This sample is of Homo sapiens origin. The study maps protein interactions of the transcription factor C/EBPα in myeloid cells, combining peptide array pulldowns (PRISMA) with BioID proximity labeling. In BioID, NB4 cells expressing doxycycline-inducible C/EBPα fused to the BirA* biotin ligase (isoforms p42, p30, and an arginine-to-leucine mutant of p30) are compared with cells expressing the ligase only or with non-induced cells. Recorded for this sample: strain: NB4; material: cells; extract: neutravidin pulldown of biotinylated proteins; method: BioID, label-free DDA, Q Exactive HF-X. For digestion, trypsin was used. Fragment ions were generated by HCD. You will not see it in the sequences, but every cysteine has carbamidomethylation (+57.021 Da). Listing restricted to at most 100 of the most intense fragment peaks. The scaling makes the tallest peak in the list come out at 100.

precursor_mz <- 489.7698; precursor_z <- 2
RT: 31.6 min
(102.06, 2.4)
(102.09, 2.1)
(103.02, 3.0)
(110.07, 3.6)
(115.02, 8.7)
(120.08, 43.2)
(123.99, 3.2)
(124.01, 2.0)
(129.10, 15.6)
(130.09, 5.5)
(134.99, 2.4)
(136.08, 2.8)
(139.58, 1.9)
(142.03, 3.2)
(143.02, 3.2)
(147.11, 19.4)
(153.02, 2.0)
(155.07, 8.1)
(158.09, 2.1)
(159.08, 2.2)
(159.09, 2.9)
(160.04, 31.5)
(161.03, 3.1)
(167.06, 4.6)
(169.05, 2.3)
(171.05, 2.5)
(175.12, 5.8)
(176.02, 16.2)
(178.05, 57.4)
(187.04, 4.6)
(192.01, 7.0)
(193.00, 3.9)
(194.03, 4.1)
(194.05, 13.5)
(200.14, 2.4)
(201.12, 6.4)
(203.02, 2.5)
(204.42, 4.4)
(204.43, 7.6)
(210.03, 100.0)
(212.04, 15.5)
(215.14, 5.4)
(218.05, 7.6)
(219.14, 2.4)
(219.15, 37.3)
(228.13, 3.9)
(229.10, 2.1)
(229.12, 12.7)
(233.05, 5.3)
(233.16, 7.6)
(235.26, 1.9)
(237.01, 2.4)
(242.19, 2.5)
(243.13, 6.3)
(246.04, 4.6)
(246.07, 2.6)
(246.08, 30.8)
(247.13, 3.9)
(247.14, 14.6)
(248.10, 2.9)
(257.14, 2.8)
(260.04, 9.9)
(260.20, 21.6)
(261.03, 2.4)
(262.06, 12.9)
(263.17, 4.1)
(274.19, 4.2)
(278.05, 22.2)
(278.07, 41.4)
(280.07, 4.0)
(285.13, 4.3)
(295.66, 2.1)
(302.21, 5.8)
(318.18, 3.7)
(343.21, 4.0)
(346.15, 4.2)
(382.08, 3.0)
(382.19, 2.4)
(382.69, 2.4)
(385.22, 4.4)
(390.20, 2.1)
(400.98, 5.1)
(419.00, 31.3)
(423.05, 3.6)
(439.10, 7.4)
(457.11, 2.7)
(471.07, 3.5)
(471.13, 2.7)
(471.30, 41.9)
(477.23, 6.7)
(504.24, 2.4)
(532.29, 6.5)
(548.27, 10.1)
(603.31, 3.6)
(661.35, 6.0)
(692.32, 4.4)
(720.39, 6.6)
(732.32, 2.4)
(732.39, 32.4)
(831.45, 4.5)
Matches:
1) FVALASNEK, probability 90%
Modified residues: none | Chemical formula: C44H71N11O14 | Monoisotopic mass: 977.5182 Da | Precursor error: +7.0 ppm | Matched intensity: 22% | Bonds covered: 7 of 8 | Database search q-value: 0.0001 | Taxon: Homo sapiens | Measured neutral mass: 977.525 Da | Order not fixed by the main ion series: N7-E8
Peak annotations: 147.11 is y1; 390.20 is y3; 477.23 is y4; 548.27 is y5; 661.35 is y6; 732.39 is y7; 831.45 is y8; 247.14 is b2; 318.18 is b3; 129.10 is y1-H2O; 130.09 is y1-NH3; 219.15 is a2; 102.06 is E immonium; 120.08 is F immonium